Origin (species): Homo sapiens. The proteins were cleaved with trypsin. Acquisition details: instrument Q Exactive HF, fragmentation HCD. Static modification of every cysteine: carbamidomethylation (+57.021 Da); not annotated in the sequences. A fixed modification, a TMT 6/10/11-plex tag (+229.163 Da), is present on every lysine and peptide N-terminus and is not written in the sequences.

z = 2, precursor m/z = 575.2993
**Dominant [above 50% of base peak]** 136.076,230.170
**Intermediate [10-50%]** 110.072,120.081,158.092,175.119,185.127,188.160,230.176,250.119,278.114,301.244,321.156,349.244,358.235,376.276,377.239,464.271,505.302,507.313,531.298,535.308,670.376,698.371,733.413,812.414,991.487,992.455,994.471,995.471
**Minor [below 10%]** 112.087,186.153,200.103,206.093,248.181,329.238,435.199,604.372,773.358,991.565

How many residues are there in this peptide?
Length: 7 residues.

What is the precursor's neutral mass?
1148.584 Da, the result of (m/z minus 1.00728) times 2.

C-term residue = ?
That is arginine (R).

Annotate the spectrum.
175.119 y1, 773.358 y6, 377.239 b1, 464.271 b2, 535.308 b3, 698.371 b4, 812.414 b5, 158.092 y1-NH3, 321.156 y2-NH3, 435.199 y3-NH3, 349.244 a1, 507.313 a3, 670.376 a4, 250.119 int(YN-CO), 278.114 int(YN), 112.087 immonium R-NH3, 120.081 immonium F, 136.076 immonium Y, 230.170 cleaved tag

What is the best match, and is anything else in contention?
FSAYNYR
Confidence: 0.99